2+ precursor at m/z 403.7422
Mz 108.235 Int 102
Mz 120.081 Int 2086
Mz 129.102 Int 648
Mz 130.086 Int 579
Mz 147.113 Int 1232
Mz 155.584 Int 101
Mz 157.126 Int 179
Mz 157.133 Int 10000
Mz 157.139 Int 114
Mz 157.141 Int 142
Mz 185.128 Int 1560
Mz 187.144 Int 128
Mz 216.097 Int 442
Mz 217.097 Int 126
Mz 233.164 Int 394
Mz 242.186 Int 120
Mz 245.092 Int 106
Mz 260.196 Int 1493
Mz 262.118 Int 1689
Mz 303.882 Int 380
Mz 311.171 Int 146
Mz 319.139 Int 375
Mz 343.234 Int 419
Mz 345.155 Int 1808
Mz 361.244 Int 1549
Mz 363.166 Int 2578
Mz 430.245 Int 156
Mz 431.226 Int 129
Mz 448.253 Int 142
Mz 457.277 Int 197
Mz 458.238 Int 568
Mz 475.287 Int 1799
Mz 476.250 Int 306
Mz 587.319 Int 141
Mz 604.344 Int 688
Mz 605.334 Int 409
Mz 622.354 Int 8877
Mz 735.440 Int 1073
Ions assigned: {"147.113": "y1", "260.196": "y2", "361.244": "y3", "475.287": "y4", "622.354": "y5", "735.440": "y6", "185.128": "b2", "129.102": "y1-H2O", "130.086": "y1-NH3", "242.186": "y2-H2O", "343.234": "y3-H2O", "457.277": "y4-H2O", "604.344": "y5-H2O", "605.334": "y5-NH3", "157.133": "a2", "216.097": "int(NT)", "262.118": "int(FN)", "345.155": "int(FNT-H2O)", "363.166": "int(FNT)", "476.250": "int(LFNT)", "120.081": "imm F"}
Proposed peptides:
- ALFNTLK 99%
Formula: C38H63N9O10
Calculated monoisotopic mass: 805.4698 Da
Matched intensity: 92%
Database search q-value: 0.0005
Protein's organism: Homo sapiens
Residues the ladder does not order: none

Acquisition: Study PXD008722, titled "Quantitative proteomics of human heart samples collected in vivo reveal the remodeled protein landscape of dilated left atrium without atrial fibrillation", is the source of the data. Sample species: Homo sapiens. Protease used: trypsin. MS/MS on Q Exactive, fragmentation by HCD.